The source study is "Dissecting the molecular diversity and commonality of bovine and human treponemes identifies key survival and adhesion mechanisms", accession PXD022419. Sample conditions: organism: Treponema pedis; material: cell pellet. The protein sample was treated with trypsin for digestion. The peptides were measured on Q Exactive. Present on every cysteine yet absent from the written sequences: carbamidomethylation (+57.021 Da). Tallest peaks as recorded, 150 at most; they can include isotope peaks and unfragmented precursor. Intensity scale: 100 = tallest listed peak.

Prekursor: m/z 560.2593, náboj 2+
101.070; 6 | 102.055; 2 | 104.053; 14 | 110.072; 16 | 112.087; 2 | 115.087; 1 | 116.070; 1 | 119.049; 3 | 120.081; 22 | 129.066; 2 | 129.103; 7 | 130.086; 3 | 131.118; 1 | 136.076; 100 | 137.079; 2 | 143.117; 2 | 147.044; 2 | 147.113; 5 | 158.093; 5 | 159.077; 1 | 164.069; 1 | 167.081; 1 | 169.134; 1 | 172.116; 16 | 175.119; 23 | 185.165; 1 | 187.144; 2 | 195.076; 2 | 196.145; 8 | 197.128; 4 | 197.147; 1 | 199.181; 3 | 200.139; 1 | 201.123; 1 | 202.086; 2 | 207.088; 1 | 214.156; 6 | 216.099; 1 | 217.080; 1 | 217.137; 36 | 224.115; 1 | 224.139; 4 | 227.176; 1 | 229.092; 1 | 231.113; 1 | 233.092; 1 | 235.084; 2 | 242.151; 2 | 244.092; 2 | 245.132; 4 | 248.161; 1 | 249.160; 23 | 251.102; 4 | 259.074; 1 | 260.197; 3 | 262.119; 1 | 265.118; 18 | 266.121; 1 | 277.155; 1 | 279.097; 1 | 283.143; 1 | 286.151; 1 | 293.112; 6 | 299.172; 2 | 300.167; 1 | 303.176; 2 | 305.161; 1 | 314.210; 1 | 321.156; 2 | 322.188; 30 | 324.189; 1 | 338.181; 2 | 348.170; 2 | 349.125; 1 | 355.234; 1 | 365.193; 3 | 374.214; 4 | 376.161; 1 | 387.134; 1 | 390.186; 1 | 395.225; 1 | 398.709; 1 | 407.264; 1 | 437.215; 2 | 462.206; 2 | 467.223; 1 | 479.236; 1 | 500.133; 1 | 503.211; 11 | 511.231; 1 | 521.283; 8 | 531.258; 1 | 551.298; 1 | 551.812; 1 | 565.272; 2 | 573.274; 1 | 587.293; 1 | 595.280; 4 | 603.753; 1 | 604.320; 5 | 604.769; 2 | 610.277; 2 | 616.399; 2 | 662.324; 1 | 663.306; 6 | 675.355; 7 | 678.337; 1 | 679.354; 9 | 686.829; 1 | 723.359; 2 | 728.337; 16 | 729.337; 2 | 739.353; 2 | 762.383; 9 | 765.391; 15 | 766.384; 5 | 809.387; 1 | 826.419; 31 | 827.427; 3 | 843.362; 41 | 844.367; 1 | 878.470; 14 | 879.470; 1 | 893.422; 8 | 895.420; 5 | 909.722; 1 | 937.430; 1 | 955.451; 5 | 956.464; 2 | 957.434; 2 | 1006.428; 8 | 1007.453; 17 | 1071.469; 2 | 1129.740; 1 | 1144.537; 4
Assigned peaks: 136.076 [imm(Y)], 843.362 [y6], 322.188 [y2], 175.119 [y1], 249.160 [a2], 120.081 [imm(F)], 728.337 [y5], 1006.428 [y7], 101.070 [imm(Q)], 158.093 [y1-NH3], 112.087 [imm(R-NH3)], 729.337 [y5+i], 437.215 [y3], 137.079 [imm(Y)+i], 565.272 [y4], 844.367 [y6+i], 305.161 [y2-NH3], 277.155 [b2], 283.143 [y4^2]
Peptide: LYDYQDFR
How sure: 99%
Other possibilities: n/a
Mass error: +0.7 ppm; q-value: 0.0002; Protein match: Alpha-2-macroglobulin domain-containing protein (TPE_2584, S6A540); Position in protein: 1804-1811; Residues whose order the peaks leave open: none
Likely co-fragmented peptide: MIINHNM[+15.9949]SAMFAQR/3 at m/z 560.60, with 245.132 [b2], 303.176 [y2], 374.214 [y3], 521.283 [y4], 723.359 [b6], 957.434 [b8], 1071.469 [y9]